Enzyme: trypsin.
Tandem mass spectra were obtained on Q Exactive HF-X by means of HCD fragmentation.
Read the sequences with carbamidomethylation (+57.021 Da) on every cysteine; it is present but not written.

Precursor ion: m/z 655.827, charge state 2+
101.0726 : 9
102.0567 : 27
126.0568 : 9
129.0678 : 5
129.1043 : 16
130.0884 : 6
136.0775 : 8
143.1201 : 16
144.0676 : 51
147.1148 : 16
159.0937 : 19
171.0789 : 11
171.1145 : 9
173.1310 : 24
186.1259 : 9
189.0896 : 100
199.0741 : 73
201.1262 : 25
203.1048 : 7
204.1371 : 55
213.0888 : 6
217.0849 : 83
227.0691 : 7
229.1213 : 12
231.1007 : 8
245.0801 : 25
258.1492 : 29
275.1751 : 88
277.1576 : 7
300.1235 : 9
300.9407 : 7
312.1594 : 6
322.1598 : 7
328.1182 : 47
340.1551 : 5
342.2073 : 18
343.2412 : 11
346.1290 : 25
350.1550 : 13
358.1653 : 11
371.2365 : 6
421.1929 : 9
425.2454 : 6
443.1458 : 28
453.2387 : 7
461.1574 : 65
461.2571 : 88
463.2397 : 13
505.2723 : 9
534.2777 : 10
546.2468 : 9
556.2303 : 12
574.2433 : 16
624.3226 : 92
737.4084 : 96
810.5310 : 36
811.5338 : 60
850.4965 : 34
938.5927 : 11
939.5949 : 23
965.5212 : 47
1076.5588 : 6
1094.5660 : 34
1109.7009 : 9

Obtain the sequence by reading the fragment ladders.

The precursor, m/z 655.827 with charge state 2+, has neutral mass 1309.639 Da.

y ladder from the C-terminus, baseline water + proton = 19.018:
y1 147.1148: +128.0970 = K
y2 204.1371: +57.0223 = G
y3 275.1751: +71.0380 = A
y4 461.2571: +186.0820 = W
y5 624.3226: +163.0655 = Y
y6 737.4084: +113.0858 = L/I
y7 850.4965: +113.0881 = L/I
y8 965.5212: +115.0247 = D
y9 1094.5660: +129.0448 = E
The whole peptide (MH+) lies 216.08 above the last y ion, matching maybe D + T, or E + S; order not shown

Reading from the N-terminal end, the b series starts at a proton (1.007):
b2 217.0849: +216.0776 = maybe D + T, or E + S; order not shown
b3 346.1290: +129.0441 = E
b4 461.1574: +115.0284 = D
b5 574.2433: +113.0859 = L/I

From these steps alone: <216.0776>EDLLYWAGK. Any L could be I.

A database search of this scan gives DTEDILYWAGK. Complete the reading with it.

The gap of 216.0776 is DT, calculated 216.075.
The peptide's calculated mass is 1309.619 Da.

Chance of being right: 99%
Explained peaks:
ion	m/z
a2	189.0896
y6	737.4084
y5	624.3226
y4	461.2571
y3	275.1751
b2	217.0849
b2-H2O	199.0741
b4	461.1574
y2	204.1371
y8	965.5212
b3-H2O	328.1182
y9	1094.5660
y7	850.4965
y3-NH3	258.1492
b4-H2O	443.1458
immonium E	102.0567
b3	346.1290
internal ED	245.0801
internal DI-CO	201.1262
immonium W	159.0937
internal DIL	342.2073
b5	574.2433
y1	147.1148
y1-H2O	129.1043
internal LYW	463.2397
internal YW	350.1550
b5-H2O	556.2303
internal DI	229.1213
internal EDI	358.1653
internal LYWA	534.2777
internal DILY	505.2723
y2-H2O	186.1259
a5	546.2468
internal AG-CO	101.0726
internal YWA	421.1929
internal TE	231.1007
immonium Y	136.0775
internal LY	277.1576
internal ED-H2O	227.0691
internal TE-CO	203.1048
internal YW-CO	322.1598
y1-NH3	130.0884
internal TE-H2O	213.0888
y9-H2O	1076.5588
internal AG	129.0678
internal EDI-H2O	340.1551